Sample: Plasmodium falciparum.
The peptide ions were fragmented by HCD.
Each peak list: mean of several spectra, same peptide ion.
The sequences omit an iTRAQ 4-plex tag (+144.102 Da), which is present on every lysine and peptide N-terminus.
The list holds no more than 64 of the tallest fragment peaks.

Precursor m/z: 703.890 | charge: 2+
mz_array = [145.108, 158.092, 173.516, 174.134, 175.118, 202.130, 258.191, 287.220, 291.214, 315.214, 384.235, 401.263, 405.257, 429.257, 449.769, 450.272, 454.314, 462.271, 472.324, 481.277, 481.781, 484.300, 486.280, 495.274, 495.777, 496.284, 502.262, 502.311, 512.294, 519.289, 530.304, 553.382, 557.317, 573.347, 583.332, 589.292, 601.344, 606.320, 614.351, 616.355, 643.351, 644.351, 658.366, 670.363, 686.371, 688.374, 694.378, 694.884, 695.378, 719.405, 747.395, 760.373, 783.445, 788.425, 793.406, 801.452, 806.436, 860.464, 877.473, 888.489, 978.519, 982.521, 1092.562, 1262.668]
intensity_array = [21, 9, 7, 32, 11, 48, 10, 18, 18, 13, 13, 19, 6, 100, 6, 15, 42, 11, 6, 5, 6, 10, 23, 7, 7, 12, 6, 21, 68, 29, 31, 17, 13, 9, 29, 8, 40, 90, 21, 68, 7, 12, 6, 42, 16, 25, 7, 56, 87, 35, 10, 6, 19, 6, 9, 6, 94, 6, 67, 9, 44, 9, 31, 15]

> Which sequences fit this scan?
1. GINTASISGSISR - 99%

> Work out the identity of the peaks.
175.118 (y1), 462.271 (y4), 519.289 (y5), 606.320 (y6), 719.405 (y7), 806.436 (y8), 877.473 (y9), 978.519 (y10), 1092.562 (y11), 202.130 (b1), 315.214 (b2), 429.257 (b3), 530.304 (b4), 601.344 (b5), 688.374 (b6), 801.452 (b7), 888.489 (b8), 158.092 (y1-NH3), 502.262 (y5-NH3), 589.292 (y6-NH3), 788.425 (y8-H2O), 512.294 (b4-H2O), 583.332 (b5-H2O), 670.363 (b6-H2O), 783.445 (b7-H2O), 174.134 (a1), 287.220 (a2), 401.263 (a3), 502.311 (a4), 573.347 (a5), 694.884 (p-H2O 2+), 695.378 (p-NH3 2+), 145.108 (tag ion)